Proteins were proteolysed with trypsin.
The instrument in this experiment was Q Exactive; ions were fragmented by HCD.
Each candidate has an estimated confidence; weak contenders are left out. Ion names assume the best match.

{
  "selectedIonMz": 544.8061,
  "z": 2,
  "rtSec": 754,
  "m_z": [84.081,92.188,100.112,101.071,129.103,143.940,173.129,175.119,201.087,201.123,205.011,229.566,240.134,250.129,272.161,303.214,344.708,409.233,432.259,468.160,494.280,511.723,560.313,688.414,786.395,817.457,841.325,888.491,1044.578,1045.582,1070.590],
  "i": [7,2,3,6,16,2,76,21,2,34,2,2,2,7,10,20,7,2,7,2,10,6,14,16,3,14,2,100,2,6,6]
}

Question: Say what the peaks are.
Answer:
| m/z | ion |
|---|---|
| 84.081 | immonium K-NH3 |
| 101.071 | immonium Q |
| 173.129 | a2 |
| 175.119 | y1 |
| 201.087 | internal AE |
| 201.123 | b2 |
| 272.161 | b3 |
| 303.214 | y2 |
| 344.708 | y5²⁺ |
| 409.233 | y6²⁺ |
| 432.259 | y3 |
| 494.280 | y8²⁺ |
| 560.313 | y4 |
| 688.414 | y5 |
| 786.395 | b7 |
| 817.457 | y6 |
| 888.491 | y7 |

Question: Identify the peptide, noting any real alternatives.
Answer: TVAEKQEKR
Posterior probability: 0.99

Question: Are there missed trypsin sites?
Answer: n = 2; after K5 and K8.